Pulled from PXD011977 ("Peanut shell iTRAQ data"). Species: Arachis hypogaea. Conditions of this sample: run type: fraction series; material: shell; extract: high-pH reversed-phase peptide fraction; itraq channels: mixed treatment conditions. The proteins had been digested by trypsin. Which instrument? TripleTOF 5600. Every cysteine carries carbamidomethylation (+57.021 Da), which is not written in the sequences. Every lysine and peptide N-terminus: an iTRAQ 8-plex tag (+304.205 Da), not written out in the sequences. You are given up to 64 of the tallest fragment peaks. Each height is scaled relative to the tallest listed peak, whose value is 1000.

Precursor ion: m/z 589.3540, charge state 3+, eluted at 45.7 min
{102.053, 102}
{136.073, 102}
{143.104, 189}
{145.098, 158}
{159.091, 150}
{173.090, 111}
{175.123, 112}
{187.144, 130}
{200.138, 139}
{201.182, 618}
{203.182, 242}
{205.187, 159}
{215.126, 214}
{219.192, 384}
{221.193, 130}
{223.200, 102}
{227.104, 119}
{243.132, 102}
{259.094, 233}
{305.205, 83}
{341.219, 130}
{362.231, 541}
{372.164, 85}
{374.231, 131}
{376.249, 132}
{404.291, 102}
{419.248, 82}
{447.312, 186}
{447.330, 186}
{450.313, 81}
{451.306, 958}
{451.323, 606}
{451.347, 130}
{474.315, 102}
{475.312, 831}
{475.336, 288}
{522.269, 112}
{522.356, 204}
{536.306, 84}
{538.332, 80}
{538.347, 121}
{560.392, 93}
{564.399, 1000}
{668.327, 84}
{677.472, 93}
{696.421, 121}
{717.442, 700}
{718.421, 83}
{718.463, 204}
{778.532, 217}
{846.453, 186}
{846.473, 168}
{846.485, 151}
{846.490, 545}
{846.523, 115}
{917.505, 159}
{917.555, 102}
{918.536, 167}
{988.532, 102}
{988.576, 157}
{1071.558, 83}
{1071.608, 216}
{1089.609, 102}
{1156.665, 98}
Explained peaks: 451.32 [y1 +K], 564.40 [y2 +I], 778.53 [y4 +TL], 362.23 [b1 +G], 475.31 [b2 +L], 717.44 [b4 +LE], 846.49 [b5 +E], 988.58 [b7 +AA], 1089.61 [b8 +T], 1071.61 [b8-H2O], 447.33 [a2], 102.05 [immonium E]
Candidate: GLLEEAATLIK
ID confidence: 0.99
PTMs: only the fixed ones
Elemental formula: C66[13C]14H140N18[15N]2O23
Theoretical neutral mass: 1765.0811 Da
Share of listed intensity explained: 35%
Backbone bonds with an ion: 8 of 10
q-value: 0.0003
Precursor neutral mass: 1765.040 Da